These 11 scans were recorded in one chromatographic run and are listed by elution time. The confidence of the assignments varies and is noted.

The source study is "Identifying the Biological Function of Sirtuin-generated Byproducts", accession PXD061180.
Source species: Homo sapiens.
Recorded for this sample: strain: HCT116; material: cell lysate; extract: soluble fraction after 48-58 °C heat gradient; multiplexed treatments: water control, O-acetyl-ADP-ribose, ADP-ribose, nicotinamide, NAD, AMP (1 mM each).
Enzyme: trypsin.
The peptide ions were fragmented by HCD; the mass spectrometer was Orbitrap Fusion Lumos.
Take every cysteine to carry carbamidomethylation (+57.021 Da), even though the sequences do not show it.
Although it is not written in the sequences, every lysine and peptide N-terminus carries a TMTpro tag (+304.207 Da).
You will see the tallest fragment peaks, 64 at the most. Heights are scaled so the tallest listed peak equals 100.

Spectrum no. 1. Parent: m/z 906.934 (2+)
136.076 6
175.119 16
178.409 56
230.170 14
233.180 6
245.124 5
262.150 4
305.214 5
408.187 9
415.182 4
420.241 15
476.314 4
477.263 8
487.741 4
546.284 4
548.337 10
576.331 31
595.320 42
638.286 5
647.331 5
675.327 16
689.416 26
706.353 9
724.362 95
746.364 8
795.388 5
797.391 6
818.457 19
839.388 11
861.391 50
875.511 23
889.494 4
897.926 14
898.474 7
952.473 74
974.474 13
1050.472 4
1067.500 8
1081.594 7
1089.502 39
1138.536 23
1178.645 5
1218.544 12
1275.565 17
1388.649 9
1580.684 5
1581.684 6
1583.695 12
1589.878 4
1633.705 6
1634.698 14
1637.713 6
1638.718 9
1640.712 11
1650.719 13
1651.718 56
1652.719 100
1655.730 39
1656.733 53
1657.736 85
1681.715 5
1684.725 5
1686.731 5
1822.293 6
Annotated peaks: 175.119 is y1 +R, 262.150 is y2 +S, 595.320 is y5 +GLY, 724.362 is y6 +E, 839.388 is y7 +D, 952.473 is y8 +I, 1067.500 is y9 +D, 1138.536 is y10 +A, 546.284 is b3 +N[Ammonia-loss]GS, 675.327 is b4 +E, 746.364 is b5 +A, 861.391 is b6 +D, 974.474 is b7 +I, 1089.502 is b8 +D, 1218.544 is b9 +E, 1275.565 is b10 +G, 1388.649 is b11 +L, 245.124 is y2-NH3, 408.187 is y3-NH3, 706.353 is y6-H2O, 1050.472 is y9-NH3, 647.331 is a4, 897.926 is precursor-H2O++, 415.182 is int. ADID, 136.076 is immonium Y, 305.214 is cleaved tag
Possible peptides:
  N[Ammonia-loss]GSEADIDEGLYSR (70%)

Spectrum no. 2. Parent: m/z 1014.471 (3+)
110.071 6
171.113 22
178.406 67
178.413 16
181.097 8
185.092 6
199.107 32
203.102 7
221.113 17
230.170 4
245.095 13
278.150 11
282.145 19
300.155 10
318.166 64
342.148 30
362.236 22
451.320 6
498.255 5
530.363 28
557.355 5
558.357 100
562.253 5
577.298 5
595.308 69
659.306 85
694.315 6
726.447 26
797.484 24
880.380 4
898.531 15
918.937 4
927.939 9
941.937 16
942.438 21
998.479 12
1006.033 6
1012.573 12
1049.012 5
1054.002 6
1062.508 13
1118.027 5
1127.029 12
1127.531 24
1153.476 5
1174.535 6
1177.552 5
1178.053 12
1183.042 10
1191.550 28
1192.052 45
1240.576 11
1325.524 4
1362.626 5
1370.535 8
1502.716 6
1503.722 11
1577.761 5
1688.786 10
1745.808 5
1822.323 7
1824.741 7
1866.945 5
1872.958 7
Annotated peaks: 221.113 is y2 +TT, 318.166 is y3 +P, 562.253 is y5 +PM[Oxidation], 659.306 is y6 +P, 362.236 is b1 +G, 558.357 is b3 +PV, 726.447 is b5 +PA, 797.484 is b6 +A, 898.531 is b7 +T, 1012.573 is b8 +N, 1502.716 is b13, 1688.786 is b15 +AN[Deamidated], 1745.808 is b16 +G, 941.937 is b17++ +H, 998.479 is b18++ +L, 1062.508 is b19++ +Q, 1127.029 is b20++ +E, 1191.550 is b21++ +E, 203.102 is y2-H2O, 300.155 is y3-H2O, 498.255 is y5-CH4SO, 595.308 is y6-CH4SO, 1054.002 is b19-NH3++, 1118.027 is b20-H2O++, 1183.042 is b21-NH3++, 530.363 is a3, 171.113 is int. PT-CO, 181.097 is int. PT-H2O, 199.107 is int. PT, 245.095 is int. PM[Oxidation], 342.148 is int. PPM[Oxidation], 110.071 is immonium H, 942.438 is b17++ M+1, 1127.531 is b20++ M+1, 1192.052 is b21++ M+1, 1503.722 is b13 M+1
Possible peptides:
  GPVPAATNGCTGDAN[Deamidated]GHLQEEPPM[Oxidation]PTT isolated at M+1 (90%)
Theoretical neutral mass: 3039.3875 Da
Residues whose order the peaks leave open: P2-V3, P4-A5, G9-D13, A14-N15, P23-M24

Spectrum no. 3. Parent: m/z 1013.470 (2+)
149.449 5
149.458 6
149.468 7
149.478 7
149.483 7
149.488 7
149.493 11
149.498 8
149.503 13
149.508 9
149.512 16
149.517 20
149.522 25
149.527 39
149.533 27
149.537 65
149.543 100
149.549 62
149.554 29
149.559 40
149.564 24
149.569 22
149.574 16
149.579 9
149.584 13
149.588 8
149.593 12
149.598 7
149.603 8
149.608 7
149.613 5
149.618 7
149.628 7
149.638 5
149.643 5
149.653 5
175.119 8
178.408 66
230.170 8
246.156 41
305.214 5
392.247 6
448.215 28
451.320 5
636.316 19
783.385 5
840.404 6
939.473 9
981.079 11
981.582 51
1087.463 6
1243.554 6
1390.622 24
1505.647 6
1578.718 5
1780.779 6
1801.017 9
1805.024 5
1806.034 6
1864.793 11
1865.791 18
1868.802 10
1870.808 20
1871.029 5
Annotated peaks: 175.119 is y1 +R, 246.156 is y2 +A, 448.215 is y4 +SD, 1087.463 is y10, 1243.554 is y12 +GV, 1390.622 is y13 +F, 1505.647 is y14 +D, 392.247 is b1 +S, 636.316 is b3 +ED, 783.385 is b4 +F, 840.404 is b5 +G, 939.473 is b6 +V, 1578.718 is b12, 1780.779 is b14 +SD, 305.214 is cleaved tag
Possible peptides:
  SEDFGVNED[Dehydrated]LADSDAR (35%)
  SEDFGVNEDLAD[Dehydrated]SDAR (35%)
  SEDFGVNE[Dehydrated]DLADSDAR (20%)
Same sequence; the site is what is uncertain.

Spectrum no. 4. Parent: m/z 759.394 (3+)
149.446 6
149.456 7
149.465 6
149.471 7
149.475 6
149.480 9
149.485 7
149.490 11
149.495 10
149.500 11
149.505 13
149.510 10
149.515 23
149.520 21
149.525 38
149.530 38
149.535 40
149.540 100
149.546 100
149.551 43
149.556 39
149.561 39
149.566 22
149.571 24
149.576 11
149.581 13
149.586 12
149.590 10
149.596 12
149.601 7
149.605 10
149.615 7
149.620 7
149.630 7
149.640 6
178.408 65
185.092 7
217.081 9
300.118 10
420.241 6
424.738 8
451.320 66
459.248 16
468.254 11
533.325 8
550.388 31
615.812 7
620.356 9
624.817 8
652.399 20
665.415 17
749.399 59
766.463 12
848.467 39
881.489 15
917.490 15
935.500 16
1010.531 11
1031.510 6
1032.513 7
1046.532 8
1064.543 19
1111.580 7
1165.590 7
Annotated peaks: 451.320 is y1 +K, 550.388 is y2 +V, 665.415 is y3 +D, 766.463 is y4 +T, 881.489 is y5 +S[Formyl], 1010.531 is y6 +E, 1111.580 is y7 +T, 420.241 is b1 +D, 533.325 is b2 +L, 620.356 is b3 +S, 749.399 is b4 +E, 848.467 is b5 +V, 935.500 is b6 +S, 1064.543 is b7 +E, 1165.590 is b8 +T, 917.490 is b6-H2O, 1046.532 is b7-H2O
Possible peptides:
  DLSEVSETTES[Formyl]TDVK (85%)
Theoretical neutral mass: 2275.1564 Da
Residues whose order the peaks leave open: none

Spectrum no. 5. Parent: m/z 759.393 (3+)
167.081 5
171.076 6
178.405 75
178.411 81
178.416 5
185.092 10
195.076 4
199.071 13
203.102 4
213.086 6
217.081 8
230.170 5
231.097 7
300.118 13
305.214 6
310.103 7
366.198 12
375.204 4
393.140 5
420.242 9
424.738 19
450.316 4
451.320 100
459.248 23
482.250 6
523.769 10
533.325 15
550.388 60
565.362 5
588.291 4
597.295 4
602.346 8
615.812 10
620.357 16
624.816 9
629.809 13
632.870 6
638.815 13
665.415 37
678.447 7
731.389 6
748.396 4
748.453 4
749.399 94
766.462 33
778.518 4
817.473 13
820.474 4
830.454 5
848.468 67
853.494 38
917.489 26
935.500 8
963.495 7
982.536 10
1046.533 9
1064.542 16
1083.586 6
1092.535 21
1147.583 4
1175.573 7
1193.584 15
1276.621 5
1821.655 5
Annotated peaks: 451.320 is y1 +K, 550.388 is y2 +V, 665.415 is y3 +D, 766.462 is y4 +T, 853.494 is y5 +S, 982.536 is y6 +E, 1083.586 is y7 +T, 420.242 is b1 +D, 533.325 is b2 +L, 620.357 is b3 +S, 749.399 is b4 +E, 848.468 is b5 +V, 935.500 is b6 +S, 1064.542 is b7 +E, 1193.584 is b8 +T[Formyl], 748.453 is y4-H2O, 602.346 is b3-H2O, 731.389 is b4-H2O, 830.454 is b5-H2O, 917.489 is b6-H2O, 1046.533 is b7-H2O, 1175.573 is b8-H2O, 1276.621 is b9-H2O, 820.474 is a5, 199.071 is int. SE-H2O, 203.102 is int. T[Formyl]T-CO, 213.086 is int. T[Formyl]T-H2O, 217.081 is int. SE, 231.097 is int. T[Formyl]T, 305.214 is cleaved tag
Possible peptides:
  DLSEVSET[Formyl]TESTDVK (80%)
  DLSEVS[Formyl]ETTESTDVK (5%)
Same sequence; the site is what is uncertain.

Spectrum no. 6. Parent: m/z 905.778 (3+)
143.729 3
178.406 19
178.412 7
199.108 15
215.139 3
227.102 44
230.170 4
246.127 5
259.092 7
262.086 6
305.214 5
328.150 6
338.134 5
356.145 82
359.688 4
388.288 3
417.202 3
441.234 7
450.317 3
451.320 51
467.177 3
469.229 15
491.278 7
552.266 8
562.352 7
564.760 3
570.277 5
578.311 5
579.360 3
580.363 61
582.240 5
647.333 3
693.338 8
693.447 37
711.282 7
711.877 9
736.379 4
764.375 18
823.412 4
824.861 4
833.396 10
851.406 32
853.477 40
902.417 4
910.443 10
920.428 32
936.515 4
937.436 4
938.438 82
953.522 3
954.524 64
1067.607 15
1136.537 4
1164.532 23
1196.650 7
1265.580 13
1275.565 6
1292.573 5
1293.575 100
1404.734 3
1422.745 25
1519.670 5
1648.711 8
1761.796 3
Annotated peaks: 451.320 is y1 +K, 580.363 is y2 +E, 693.447 is y3 +L, 853.477 is y4 +C, 954.524 is y5 +T, 1067.607 is y6 +I, 1196.650 is y7 +E, 1422.745 is y9 +PE, 711.877 is y9++, 491.278 is b2 +GE, 578.311 is b3 +S, 693.338 is b4 +S[Formyl], 764.375 is b5 +A, 851.406 is b6 +S, 938.438 is b7 +S, 1164.532 is b9 +PE, 1293.575 is b10 +E, 1519.670 is b12 +PE, 1648.711 is b13 +E, 1761.796 is b14 +I, 562.352 is y2-H2O, 936.515 is y5-H2O, 1404.734 is y9-H2O, 833.396 is b6-H2O, 920.428 is b7-H2O, 1275.565 is b10-H2O, 736.379 is a5, 823.412 is a6, 910.443 is a7, 1136.537 is a9, 1265.580 is a10, 199.108 is int. PE-CO, 215.139 is int. IT, 227.102 is int. PE, 259.092 is int. EE, 262.086 is int. TC, 338.134 is int. PEE-H2O, 356.145 is int. PEE, 469.229 is int. PEEI, 570.277 is int. PEEIT, 582.240 is int. PEEPE, 711.282 is int. PEEPEE, 305.214 is cleaved tag
Possible peptides:
  GESS[Formyl]ASSPEEPEEITCLEK (70%)
  GESSAS[Formyl]SPEEPEEITCLEK (15%)
Same sequence; the site is what is uncertain.

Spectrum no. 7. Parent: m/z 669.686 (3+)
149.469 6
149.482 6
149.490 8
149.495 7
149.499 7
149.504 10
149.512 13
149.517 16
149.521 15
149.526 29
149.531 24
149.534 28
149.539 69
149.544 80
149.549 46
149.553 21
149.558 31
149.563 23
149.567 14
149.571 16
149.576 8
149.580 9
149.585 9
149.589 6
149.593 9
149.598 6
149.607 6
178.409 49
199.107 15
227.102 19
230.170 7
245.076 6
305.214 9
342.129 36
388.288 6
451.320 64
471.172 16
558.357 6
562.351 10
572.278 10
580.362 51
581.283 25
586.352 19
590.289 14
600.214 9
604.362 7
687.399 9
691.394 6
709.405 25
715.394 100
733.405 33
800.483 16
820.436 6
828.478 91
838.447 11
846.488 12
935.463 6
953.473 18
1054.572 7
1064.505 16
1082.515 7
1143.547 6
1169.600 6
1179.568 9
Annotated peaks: 451.320 is y1 +K, 580.362 is y2 +E, 709.405 is y3 +E, 838.447 is y4 +E, 953.473 is y5 +D, 1082.515 is y6 +E, 1179.568 is y7 +P, 590.289 is y7++, 586.352 is b3 +E[Dehydrated]GL, 715.394 is b4 +E, 828.478 is b5 +L, 1054.572 is b7 +PE, 1169.600 is b8 +D, 562.351 is y2-H2O, 691.394 is y3-H2O, 820.436 is y4-H2O, 935.463 is y5-H2O, 1064.505 is y6-H2O, 581.283 is y7-H2O++, 558.357 is a3, 687.399 is a4, 800.483 is a5, 342.129 is int. PED, 471.172 is int. PEDE, 600.214 is int. PEDEE, 305.214 is cleaved tag
Possible peptides:
  E[Dehydrated]GLELPEDEEEK (45%)
  EGLE[Dehydrated]LPEDEEEK (40%)
Same sequence; the site is what is uncertain.

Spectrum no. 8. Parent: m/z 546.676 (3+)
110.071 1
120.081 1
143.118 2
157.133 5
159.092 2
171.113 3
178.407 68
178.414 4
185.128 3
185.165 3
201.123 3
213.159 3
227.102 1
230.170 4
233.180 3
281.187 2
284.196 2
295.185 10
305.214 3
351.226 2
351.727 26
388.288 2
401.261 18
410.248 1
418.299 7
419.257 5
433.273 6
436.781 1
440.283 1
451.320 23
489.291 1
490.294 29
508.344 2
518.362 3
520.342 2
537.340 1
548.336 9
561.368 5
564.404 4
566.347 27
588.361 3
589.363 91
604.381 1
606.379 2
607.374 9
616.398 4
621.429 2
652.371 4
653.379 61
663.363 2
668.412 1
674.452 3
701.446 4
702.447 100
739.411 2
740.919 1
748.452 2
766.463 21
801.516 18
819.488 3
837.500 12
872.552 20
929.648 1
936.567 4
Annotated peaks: 451.320 is y1 +K, 566.347 is y2 +S[Formyl], 653.379 is y3 +S, 766.463 is y4 +L, 837.500 is y5 +A, 936.567 is y6 +V, 419.257 is b1 +N, 490.294 is b2 +A, 589.363 is b3 +V, 702.447 is b4 +I, 801.516 is b5 +V, 872.552 is b6 +A, 548.336 is y2-H2O, 748.452 is y4-H2O, 819.488 is y5-H2O, 410.248 is y5-H2O++, 561.368 is a3, 674.452 is a4, 143.118 is int. AV-CO, 157.133 is int. AL-CO, 171.113 is int. AV, 185.128 is int. AL, 185.165 is int. VI-CO, 201.123 is int. LS, 213.159 is int. VI, 284.196 is int. AVI, 305.214 is cleaved tag
Possible peptides:
  NAVIVALSS[Formyl]K (90%)
Theoretical neutral mass: 1637.0009 Da
Residues whose order the peaks leave open: none

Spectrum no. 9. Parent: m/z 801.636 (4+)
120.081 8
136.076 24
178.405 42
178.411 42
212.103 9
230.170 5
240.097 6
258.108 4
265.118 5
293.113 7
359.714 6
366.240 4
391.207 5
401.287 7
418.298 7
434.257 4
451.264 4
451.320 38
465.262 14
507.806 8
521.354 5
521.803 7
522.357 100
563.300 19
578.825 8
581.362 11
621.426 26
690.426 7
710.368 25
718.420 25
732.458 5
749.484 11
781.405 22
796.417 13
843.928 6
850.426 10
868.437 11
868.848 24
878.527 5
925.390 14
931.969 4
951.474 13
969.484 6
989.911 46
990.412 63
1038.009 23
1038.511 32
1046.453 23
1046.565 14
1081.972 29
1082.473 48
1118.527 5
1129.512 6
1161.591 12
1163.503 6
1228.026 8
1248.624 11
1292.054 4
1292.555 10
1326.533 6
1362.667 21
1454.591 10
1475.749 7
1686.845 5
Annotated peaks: 451.320 is y1 +K, 522.357 is y2 +A, 621.426 is y3 +V, 749.484 is y4 +Q, 878.527 is y5 +E, 931.969 is y13++, 1038.009 is y15++ +PD, 434.257 is b1 +E, 563.300 is b2 +E, 710.368 is b3 +F, 781.405 is b4 +A, 868.437 is b5 +S, 969.484 is b6 +T, 1129.512 is b7 +C, 732.458 is y4-NH3, 850.426 is b5-H2O, 951.474 is b6-H2O, 120.081 is immonium F, 136.076 is immonium Y, 1038.511 is y15++ M+1
Possible peptides:
  EEFASTCPDDEEIELAYEQVAK plus a sodium ion in place of a proton (+21.982 Da), site not determined (90%)

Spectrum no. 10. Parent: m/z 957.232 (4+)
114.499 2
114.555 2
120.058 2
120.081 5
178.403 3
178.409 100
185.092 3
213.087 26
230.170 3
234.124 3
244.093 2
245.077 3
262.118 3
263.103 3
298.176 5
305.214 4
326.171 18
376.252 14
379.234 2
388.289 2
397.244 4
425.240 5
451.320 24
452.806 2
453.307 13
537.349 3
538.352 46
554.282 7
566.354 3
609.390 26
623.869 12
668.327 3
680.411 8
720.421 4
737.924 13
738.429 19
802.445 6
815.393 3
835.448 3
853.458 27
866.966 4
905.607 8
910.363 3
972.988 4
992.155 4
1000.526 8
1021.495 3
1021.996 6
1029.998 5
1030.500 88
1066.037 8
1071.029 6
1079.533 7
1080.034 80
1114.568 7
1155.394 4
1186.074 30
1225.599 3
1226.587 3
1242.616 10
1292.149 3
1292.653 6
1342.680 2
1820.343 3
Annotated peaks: 451.320 is y1 +K, 538.352 is y2 +S, 609.390 is y3 +A, 738.429 is y4 +E, 853.458 is y5 +D, 1000.526 is y6 +F, 1114.568 is y7 +N, 1342.680 is y9 +VE, 376.252 is b1 +A, 905.607 is b3 +PK, 453.307 is b3++, 566.354 is b5++ +PE, 623.869 is b6++ +D, 680.411 is b7++ +I, 737.924 is b8++ +D, 802.445 is b9++ +E, 866.966 is b10++ +E, 972.988 is b12++ +D[Dehydrated]D, 1030.500 is b13++ +D, 1080.034 is b14++ +V, 1186.074 is b16++ +PD, 1242.616 is b17++ +L, 1292.149 is b18++ +V, 720.421 is y4-H2O, 835.448 is y5-H2O, 1225.599 is y8-H2O, 1226.587 is y8-NH3, 1021.495 is b13-H2O++, 1021.996 is b13-NH3++, 1071.029 is b14-H2O++, 185.092 is int. PD-CO, 213.087 is int. PD, 234.124 is int. NF-CO, 244.093 is int. EN, 245.077 is int. ED, 262.118 is int. NF, 263.103 is int. FD, 326.171 is int. PDL, 425.240 is int. VPDL, 554.282 is int. PDLVE, 668.327 is int. PDLVEN, 120.081 is immonium F, 305.214 is cleaved tag, 1292.653 is b18++ M+1
Possible peptides:
  APKPEDIDEED[Dehydrated]DDVPDLVENFDEASK (40%)
  APKPEDIDEEDD[Dehydrated]DVPDLVENFDEASK (40%)
Same sequence; the site is what is uncertain.

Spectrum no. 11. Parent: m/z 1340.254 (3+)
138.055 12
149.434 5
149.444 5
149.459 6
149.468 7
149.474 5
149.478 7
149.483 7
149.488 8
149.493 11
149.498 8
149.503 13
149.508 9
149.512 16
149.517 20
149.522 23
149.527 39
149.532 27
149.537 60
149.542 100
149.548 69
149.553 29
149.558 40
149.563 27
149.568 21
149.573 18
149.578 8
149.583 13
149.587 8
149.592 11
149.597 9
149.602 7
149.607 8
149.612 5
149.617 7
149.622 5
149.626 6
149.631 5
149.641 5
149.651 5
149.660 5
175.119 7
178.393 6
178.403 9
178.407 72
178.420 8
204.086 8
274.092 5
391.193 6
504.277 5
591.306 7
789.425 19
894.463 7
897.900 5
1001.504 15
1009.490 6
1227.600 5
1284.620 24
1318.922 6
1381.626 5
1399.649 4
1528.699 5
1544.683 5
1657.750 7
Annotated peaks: 175.119 is y1 +R, 391.193 is y3 +SE, 504.277 is y4 +L, 789.425 is y6 +WV, 1001.504 is y8 +PD, 1227.600 is y10 +PE, 1284.620 is y11 +G, 1399.649 is y12 +N[Deamidated], 1528.699 is y13 +E, 897.900 is y15++ +HE, 591.306 is b3 +NGD, 894.463 is b6 +GFV, 1009.490 is b7 +D, 1381.626 is b10 +QDE, 1544.683 is b11 +Y, 1318.922 is precursor-CH4SO+++
Possible peptides:
  NGDGFVDQDEYIADM[Oxidation]FSHEEN[Deamidated]GPEPDWVLSER (90%)
Theoretical neutral mass: 4017.7448 Da
Residues whose order the peaks leave open: N1-D3, G4-V6, Q8-E10, I12-S17, H18-E19, P23-E24, P25-D26, W27-V28, S30-E31